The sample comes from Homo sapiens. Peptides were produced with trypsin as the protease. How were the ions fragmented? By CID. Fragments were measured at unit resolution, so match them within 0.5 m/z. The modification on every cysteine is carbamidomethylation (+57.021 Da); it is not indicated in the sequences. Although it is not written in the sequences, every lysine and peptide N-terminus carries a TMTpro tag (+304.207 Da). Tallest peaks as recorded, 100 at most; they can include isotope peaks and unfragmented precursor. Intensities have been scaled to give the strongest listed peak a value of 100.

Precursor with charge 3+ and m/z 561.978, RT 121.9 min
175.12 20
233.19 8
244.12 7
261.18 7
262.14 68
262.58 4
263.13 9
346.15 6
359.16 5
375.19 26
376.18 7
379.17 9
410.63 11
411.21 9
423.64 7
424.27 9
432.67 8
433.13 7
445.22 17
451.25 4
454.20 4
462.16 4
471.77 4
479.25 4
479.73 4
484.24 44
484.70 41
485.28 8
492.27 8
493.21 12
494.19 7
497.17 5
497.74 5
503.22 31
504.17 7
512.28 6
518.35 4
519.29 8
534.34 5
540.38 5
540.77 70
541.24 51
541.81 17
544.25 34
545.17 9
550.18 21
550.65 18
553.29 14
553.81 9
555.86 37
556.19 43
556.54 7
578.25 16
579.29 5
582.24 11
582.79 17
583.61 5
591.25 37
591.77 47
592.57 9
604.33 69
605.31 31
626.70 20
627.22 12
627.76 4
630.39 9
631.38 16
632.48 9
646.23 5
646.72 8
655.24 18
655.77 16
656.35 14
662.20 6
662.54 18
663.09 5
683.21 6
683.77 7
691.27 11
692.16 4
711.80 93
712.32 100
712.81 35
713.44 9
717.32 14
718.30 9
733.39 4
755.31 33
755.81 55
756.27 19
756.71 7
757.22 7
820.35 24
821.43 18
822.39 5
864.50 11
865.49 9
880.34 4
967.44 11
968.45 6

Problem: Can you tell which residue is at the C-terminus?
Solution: R, that is, arginine.

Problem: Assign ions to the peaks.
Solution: 175.12 is y1, 262.14 is y2, 375.19 is y3, 503.22 is y4, 604.33 is y5, 717.32 is y6, 359.16 is y6++, 864.50 is y7, 432.67 is y7++, 497.17 is y8++, 553.81 is y9++, 578.25 is b3, 691.27 is b4, 820.35 is b5, 967.44 is b6, 484.24 is b6++, 540.77 is b7++, 591.77 is b8++, 655.24 is b9++, 712.32 is b10++, 755.81 is b11++, 244.12 is y2-H2O, 582.24 is b8-H2O++, 479.25 is a2, 556.19 is parent-H2O+++, 376.18 is y3 iso1, 504.17 is y4 iso1, 579.29 is b3 iso1, 605.31 is y5 iso1, 692.16 is b4 iso1, 968.45 is b6 iso1

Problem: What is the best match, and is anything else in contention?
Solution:
1. DSALEFLTQLSR, probability 0.99